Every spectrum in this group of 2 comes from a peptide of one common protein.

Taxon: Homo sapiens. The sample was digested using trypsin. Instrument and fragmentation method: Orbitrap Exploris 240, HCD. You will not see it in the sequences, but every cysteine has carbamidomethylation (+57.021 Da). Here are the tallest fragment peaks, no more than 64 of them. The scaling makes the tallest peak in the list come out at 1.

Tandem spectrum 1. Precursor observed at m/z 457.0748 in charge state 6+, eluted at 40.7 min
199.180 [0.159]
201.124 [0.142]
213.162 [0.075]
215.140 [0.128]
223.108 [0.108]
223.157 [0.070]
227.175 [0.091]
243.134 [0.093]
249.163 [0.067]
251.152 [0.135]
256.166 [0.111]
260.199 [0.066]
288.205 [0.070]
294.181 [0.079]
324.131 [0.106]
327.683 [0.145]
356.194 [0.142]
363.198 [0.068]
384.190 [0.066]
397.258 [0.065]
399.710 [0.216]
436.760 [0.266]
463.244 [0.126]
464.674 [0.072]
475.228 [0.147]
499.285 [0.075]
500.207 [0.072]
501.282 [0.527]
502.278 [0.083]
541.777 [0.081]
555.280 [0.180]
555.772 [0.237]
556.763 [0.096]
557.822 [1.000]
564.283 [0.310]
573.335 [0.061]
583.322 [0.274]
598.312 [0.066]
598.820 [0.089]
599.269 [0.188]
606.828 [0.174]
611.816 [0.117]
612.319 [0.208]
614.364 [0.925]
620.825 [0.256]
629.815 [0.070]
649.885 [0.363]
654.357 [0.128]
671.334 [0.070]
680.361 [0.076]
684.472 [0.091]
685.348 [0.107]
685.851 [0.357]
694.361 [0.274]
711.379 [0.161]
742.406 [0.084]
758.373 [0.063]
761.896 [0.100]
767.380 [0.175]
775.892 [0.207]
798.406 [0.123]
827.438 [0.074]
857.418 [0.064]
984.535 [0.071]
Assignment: QAKEERTFHIFYYLLSGAGEHLK - 0.99
Assignments: 685.851 b11-NH3 2+ | 564.283 b9 2+ | 694.361 b11 2+ | 583.322 y5 | 620.825 b10 2+ | 555.772 b9-NH3 2+ | 399.710 y8 2+ | 612.319 b10-NH3 2+ | 775.892 b12 2+ | 555.280 b9-H2O 2+ | 767.380 b12-NH3 2+ | 711.379 y7 | 327.683 y6 2+ | 356.194 y7 2+ | 654.357 y6 | 463.244 b11 3+ | 798.406 y8 | 611.816 b10-H2O 2+ | 685.348 b11-H2O 2+ | 324.131 internal GEH | 260.199 y2 | 397.258 y3 | 857.418 b13 2+

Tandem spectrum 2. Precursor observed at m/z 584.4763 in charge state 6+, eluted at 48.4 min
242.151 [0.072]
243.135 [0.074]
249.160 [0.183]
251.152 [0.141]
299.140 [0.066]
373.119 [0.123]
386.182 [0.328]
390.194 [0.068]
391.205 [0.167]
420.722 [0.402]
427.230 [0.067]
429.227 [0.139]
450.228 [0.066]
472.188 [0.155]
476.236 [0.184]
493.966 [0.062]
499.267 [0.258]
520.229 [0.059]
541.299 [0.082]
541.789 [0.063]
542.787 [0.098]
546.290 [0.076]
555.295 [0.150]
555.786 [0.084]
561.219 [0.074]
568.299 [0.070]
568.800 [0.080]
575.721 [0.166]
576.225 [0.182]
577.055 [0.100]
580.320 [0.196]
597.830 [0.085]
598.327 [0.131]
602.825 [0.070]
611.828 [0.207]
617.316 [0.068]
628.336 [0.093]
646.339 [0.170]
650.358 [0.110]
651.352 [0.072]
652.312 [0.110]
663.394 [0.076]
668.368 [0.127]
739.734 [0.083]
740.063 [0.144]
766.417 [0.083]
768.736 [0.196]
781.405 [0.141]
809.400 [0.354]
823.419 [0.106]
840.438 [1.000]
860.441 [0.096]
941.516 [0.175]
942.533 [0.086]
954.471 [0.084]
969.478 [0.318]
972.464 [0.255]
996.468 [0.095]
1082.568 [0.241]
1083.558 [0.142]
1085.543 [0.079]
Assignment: TFHIFYYLLSGAGEHLKTDLLLEPYNKYR - 0.99
Assignments: 840.438 y6 | 420.722 y6 2+ | 809.400 b6 | 386.182 b3 | 969.478 y7 | 499.267 b4 | 972.464 b7 | 1082.568 y8 | 580.320 y4 | 768.736 y20 3+ | 476.236 y7-H2O 2+ | 646.339 b5 | 740.063 y19 3+ isotope | 251.152 internal HI | 781.405 a6 | 598.327 y9 2+ | 823.419 y6-NH3 | 628.336 b5-H2O | 739.734 y19 3+ | 1085.543 b8 | 243.135 internal LE | 617.316 b16 3+ | 541.789 y8 2+

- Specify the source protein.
  Myosin-9 (MYH9, P35579).